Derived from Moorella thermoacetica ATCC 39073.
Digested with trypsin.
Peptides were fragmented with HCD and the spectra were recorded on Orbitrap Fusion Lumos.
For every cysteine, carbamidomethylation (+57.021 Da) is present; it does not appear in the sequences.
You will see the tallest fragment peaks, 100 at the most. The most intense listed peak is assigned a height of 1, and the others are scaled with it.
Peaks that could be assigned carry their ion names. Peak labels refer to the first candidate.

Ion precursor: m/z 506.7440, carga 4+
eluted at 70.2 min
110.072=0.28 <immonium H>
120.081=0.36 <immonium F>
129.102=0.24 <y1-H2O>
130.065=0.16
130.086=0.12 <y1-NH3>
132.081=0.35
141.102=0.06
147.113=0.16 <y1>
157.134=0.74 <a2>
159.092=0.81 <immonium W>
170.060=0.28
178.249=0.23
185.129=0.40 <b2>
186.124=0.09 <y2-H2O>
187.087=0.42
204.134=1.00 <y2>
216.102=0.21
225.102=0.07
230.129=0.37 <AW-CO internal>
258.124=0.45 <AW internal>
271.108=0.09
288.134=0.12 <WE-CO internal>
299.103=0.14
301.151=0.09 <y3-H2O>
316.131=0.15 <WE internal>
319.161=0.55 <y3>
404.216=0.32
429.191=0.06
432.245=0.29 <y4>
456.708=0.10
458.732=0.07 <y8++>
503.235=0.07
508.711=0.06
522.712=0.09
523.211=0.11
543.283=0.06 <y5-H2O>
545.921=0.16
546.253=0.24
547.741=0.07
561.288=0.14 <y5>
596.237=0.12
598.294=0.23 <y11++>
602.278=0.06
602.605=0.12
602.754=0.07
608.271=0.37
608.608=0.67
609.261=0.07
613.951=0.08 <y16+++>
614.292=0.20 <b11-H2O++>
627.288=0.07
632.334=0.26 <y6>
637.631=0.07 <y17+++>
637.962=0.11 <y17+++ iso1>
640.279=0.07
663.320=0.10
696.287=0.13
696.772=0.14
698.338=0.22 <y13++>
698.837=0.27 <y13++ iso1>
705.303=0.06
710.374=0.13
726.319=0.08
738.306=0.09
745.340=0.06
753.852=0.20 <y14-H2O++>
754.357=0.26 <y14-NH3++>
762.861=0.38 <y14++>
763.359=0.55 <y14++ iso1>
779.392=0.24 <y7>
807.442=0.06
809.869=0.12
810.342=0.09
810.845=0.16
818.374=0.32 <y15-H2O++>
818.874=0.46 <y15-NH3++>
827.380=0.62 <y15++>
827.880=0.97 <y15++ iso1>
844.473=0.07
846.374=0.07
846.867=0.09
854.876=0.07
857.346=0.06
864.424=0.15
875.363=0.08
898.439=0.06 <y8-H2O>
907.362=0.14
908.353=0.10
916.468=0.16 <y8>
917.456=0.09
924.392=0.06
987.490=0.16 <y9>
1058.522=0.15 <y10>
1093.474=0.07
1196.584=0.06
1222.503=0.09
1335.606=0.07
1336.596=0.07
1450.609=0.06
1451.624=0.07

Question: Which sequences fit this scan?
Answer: IAWEEAEHAAHFAELN(+0.98)GK - very high, 99%

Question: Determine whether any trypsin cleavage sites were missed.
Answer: No missed sites.

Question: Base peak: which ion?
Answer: m/z 204.134: y2, the last 2 residues (GK), charge 1+.

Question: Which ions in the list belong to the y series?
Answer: y1, y2, y3, y4, y5, y6, y7, y8, y9, y10, y11, y13, y14, y15, y16 and y17.

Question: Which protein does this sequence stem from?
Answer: Rubrerythrin (Moth_1879, Q2RHB0), residues 58 to 75; it is shared, with other genes numbering 1.